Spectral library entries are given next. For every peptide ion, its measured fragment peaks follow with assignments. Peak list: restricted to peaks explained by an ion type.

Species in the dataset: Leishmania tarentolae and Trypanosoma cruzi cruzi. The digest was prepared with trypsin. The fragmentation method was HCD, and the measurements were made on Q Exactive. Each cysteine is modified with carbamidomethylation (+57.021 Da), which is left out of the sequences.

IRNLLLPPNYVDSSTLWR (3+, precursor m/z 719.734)
175.119 = 79 y1+;
212.103 = 52 internal-PN;
309.155 = 141 internal-PPN;
344.171 = 34 y2-NH3+;
361.198 = 40 y2+;
375.167 = 26 internal-PNY;
410.774 = 26 b7++;
472.218 = 90 internal-PPNY;
497.318 = 56 b4+;
571.287 = 33 internal-PPNYV;
575.333 = 47 y4+;
582.410 = 55 a5+;
597.856 = 30 b10++;
610.404 = 271 b5+;
662.361 = 65 y5+;
669.327 = 42 y11++;
686.313 = 61 internal-PPNYVD;
695.492 = 276 a6+;
709.343 = 46 y12-NH3++;
717.854 = 355 y12++;
723.487 = 999 b6+;
749.394 = 226 y6+;
864.421 = 491 y7+;
963.489 = 208 y8+;
1031.635 = 156 b9+;
1126.553 = 80 y9+;
1166.704 = 31 a10+;
1194.704 = 48 b10+;
1240.596 = 66 y10+;
1337.647 = 158 y11+;
1434.700 = 41 y12+
How sure: near certain

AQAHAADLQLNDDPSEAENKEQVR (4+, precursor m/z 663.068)
185.092 = 92 internal-PS;
200.103 = 136 b2+;
209.104 = 93 internal-AH;
228.135 = 100 internal-LN;
230.077 = 185 internal-ND;
242.149 = 107 internal-LQ;
274.187 = 88 y2+;
314.135 = 89 internal-PSE;
345.104 = 130 internal-NDD;
380.204 = 88 a4+;
385.173 = 88 internal-PSEA;
395.166 = 100 internal-HAAD;
402.246 = 114 y3+;
408.199 = 130 b4+;
479.237 = 198 b5+;
531.290 = 228 y4+;
550.274 = 197 b6+;
643.821 = 693 y11++;
665.301 = 999 b7+;
750.387 = 106 a8+;
773.427 = 192 y6+;
778.387 = 648 b8+;
815.873 = 226 y14++;
872.407 = 101 y15++;
902.468 = 227 y7+;
906.443 = 651 b9+;
973.508 = 277 y8+;
1102.560 = 107 y9+;
1189.579 = 117 y10+;
1286.625 = 244 y11+
How sure: near certain

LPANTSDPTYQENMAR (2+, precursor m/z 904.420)
141.102 = 94 internal-PA-CO;
169.097 = 136 internal-PA;
175.119 = 131 y1+;
183.150 = 288 a2+;
186.088 = 36 internal-AN;
211.144 = 310 b2+;
216.098 = 58 internal-NT;
246.156 = 73 y2+;
264.170 = 56 b3-H2O+;
282.181 = 121 b3+;
283.140 = 233 internal-PAN;
384.190 = 110 internal-PANT;
396.225 = 121 b4+;
491.242 = 99 y4+;
497.274 = 62 b5+;
586.248 = 236 internal-PANTSD;
620.284 = 68 y5+;
682.311 = 52 b7-NH3+;
699.333 = 188 b7+;
748.343 = 87 y6+;
911.401 = 82 y7+;
1012.457 = 38 y8+;
1091.490 = 37 y9-H2O+;
1092.487 = 56 y9-NH3+;
1109.507 = 999 y9+;
1224.538 = 176 y10+;
1311.567 = 252 y11+;
1412.616 = 152 y12+;
1526.672 = 105 y13+;
1597.682 = 116 y14+
How sure: near certain

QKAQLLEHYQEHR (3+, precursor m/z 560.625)
136.076 = 453 imm Y;
175.119 = 999 y1+;
200.103 = 533 internal-AQ;
239.151 = 558 b2-H2O+;
240.135 = 468 b2-NH3+;
311.172 = 221 b3-NH3+;
312.179 = 360 y2+;
313.186 = 240 internal-AQL;
441.218 = 207 y3+;
569.277 = 464 y4+;
732.346 = 711 y5+;
869.391 = 272 y6+
How sure: near certain